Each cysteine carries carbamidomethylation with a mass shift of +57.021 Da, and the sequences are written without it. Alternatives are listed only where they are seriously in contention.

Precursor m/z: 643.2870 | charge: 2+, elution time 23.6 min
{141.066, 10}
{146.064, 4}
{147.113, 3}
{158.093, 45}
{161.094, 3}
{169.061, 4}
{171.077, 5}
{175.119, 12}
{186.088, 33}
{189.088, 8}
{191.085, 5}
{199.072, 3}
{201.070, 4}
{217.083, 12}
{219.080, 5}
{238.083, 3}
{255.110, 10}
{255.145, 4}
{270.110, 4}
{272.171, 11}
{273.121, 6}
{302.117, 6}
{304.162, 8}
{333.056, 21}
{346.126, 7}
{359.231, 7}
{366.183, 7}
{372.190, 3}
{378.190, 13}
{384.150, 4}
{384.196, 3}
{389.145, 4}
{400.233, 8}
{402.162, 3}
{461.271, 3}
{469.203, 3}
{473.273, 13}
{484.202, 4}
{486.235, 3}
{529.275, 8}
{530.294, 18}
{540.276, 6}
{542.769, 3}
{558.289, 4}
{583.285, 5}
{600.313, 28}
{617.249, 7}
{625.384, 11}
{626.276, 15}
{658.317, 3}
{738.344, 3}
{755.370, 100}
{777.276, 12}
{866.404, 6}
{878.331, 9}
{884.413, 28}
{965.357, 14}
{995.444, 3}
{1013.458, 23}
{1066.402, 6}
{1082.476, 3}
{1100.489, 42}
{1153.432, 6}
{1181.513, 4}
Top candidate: NASEEPEEQPR (99%)
PTMs: none
Theoretical neutral mass: 1284.5582 Da
Intensity explained: 60%
Source protein: PPM-type phosphatase domain-containing protein (A0A8R2LXC6)
Protein positions: 529-539
Organism: Bombyx mori
Measured neutral mass: 1284.559 Da
Peaks accounted for:
  158.093 a2
  169.061 b2-NH3
  175.119 y1
  186.088 b2
  189.088 internal SE-CO
  199.072 internal SE-H2O
  217.083 internal SE
  255.110 b3-H2O
  255.145 y2-NH3
  272.171 y2
  273.121 b3
  346.126 internal SEE
  378.190 y6++
  384.150 b4-H2O
  400.233 y3
  402.162 b4
  484.202 internal PEEQ
  529.275 y4
  658.317 y5
  738.344 y6-NH3
  755.370 y6
  866.404 y7-H2O
  884.413 y7
  995.444 y8-H2O
  1013.458 y8
  1082.476 y9-H2O
  1100.489 y9

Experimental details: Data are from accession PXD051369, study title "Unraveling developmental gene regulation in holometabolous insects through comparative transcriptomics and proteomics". Taxon: Bombyx mori. Sample details: material: whole animal; time: pupa, day 3 post-pupation; stage: pupa. Protease used: trypsin. These are HCD spectra acquired on Orbitrap Exploris 480.